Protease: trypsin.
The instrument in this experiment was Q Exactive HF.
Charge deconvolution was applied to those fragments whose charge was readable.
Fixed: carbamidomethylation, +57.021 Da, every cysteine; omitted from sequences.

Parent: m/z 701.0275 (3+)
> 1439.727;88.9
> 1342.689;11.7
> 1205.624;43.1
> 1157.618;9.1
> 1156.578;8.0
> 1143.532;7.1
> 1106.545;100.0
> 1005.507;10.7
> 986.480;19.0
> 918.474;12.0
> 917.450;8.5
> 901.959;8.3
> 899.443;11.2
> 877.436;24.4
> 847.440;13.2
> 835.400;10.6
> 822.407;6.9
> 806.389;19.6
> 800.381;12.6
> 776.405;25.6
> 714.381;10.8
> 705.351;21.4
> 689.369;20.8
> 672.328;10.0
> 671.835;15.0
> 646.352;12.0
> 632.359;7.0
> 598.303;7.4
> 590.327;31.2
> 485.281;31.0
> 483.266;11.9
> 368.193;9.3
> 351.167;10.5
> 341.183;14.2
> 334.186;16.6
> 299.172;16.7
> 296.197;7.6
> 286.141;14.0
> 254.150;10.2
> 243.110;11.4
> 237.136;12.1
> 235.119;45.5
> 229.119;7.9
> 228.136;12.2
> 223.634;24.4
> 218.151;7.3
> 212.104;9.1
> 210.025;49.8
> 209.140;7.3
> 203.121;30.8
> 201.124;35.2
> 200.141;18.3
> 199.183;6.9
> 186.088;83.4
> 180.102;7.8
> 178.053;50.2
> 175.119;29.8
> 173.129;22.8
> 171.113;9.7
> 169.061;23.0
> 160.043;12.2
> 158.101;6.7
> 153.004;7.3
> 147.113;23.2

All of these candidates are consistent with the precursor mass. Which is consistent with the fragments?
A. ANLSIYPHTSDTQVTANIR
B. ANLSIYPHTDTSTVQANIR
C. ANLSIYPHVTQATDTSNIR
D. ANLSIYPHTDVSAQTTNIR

Answer: C (ANLSIYPHVTQATDTSNIR). Counting the matched b and y ions gives 8 for A, 8 for B, 14 for C and 8 for D.

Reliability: confident, 99%
Identified fragments: 175.119: y1, 590.327: y5, 705.351: y6, 806.389: y7, 877.436: y8, 1005.507: y9, 1106.545: y10, 1205.624: y11, 1342.689: y12, 671.835: y12++, 1439.727: y13, 901.959: y16++, 186.088: b2, 299.172: b3, 169.061: b2-NH3, 368.193: b4-H2O, 173.129: int. LS-CO, 200.141: int. NL-CO, 201.124: int. LS, 209.140: int. HV-CO, 228.136: int. NL, 235.119: int. PH, 237.136: int. HV, 334.186: int. PHV